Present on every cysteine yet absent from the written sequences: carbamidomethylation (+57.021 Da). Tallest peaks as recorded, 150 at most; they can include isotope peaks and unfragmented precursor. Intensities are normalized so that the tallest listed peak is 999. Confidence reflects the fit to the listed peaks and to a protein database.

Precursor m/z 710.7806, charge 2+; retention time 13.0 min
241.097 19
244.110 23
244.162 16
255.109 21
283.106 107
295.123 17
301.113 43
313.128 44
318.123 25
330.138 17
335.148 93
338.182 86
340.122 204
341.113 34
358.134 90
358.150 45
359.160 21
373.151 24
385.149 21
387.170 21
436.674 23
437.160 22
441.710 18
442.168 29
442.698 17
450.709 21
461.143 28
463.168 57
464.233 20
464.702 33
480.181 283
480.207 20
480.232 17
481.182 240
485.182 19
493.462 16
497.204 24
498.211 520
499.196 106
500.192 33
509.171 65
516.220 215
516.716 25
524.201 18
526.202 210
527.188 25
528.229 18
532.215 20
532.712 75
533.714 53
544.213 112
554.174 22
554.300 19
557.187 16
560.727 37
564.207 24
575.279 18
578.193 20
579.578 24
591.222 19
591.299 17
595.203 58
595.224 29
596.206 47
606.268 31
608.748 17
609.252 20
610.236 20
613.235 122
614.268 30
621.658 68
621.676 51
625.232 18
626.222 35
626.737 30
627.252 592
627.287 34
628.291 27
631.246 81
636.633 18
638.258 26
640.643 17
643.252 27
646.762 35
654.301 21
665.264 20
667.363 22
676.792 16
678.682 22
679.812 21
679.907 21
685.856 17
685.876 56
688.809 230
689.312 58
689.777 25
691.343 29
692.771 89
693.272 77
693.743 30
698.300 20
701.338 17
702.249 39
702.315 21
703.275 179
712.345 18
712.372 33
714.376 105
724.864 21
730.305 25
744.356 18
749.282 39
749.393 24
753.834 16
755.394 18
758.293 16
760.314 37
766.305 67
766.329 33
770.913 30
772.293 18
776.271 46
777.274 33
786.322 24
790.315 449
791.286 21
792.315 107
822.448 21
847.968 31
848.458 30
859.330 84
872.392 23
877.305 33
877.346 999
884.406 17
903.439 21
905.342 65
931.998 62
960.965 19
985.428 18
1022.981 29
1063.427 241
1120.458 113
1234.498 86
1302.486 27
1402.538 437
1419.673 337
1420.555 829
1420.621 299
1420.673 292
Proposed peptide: EGNGWSYEYCR
ID confidence: near certain
Modified residues: only the fixed ones; Molecular formula: C61H81N17O21S; Calculated mass: 1419.5514 Da; Precursor error: -3.3 ppm; Share of listed intensity explained: 48%; Backbone bonds with an ion: 8 of 10; Protein: 1,4-alpha-glucan branching enzyme (Amuc_1751, B2UML3); Order not shown by the fragments: E1-G2, C10-R11
Identified fragments: 877.346 is y6 | 1420.555 is prec | 627.252 is y4 | 498.211 is y3 | 790.315 is y5 | 1063.427 is y7 | 516.220 is a5 | 526.202 is b5-H2O | 340.122 is b4-H2O | 613.235 is b6-H2O | 1120.458 is y8 | 544.213 is b5 | 283.106 is b3-H2O | 335.148 is y2 | 358.134 is b4 | 1234.498 is y9 | 859.330 is y6-H2O | 631.246 is b6 | 905.342 is b8-H2O | 358.150 is internal-NGW | 301.113 is b3 | 560.727 is y8^2+ | 527.188 is b5-NH3 | 318.123 is y2-NH3 | 532.215 is y7^2+ | 609.252 is y9-H2O^2+ isotope | 608.748 is y9-H2O^2+ | 330.138 is a4

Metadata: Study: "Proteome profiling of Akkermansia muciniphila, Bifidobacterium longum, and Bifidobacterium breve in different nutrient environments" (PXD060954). The sample was taken from Akkermansia muciniphila ATCC BAA-835. Sample conditions: strain: ATCC BAA-835; treatment: monoculture; medium: BHI base medium; material: cell pellet; time: 24 h. Proteins were cut into peptides with trypsin. Analysis was carried out on timsTOF Pro.